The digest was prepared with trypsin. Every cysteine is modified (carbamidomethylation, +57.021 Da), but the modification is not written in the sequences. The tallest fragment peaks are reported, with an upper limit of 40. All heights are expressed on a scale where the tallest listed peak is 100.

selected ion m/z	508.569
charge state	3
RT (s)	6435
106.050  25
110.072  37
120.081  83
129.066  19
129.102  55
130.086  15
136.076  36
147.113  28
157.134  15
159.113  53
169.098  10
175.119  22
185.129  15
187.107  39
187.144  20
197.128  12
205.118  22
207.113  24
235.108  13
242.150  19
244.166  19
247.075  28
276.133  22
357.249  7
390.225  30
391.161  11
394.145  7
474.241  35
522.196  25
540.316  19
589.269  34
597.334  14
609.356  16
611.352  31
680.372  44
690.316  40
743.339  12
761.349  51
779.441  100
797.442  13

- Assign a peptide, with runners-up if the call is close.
  1. MDFQLQATDNNAR (confidence 0.99)

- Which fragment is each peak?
  175.12 [y1], 474.24 [y4], 589.27 [y5], 690.32 [y6], 761.35 [y7], 247.08 [b2], 394.15 [b3], 522.20 [b4], 743.34 [y7-H2O], 391.16 [int(DFQ)], 120.08 [immonium F]

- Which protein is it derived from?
  Queuine tRNA-ribosyltransferase (tgt, O08314, Helicobacter pylori), residues 1 to 13.

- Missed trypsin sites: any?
  No missed cleavages.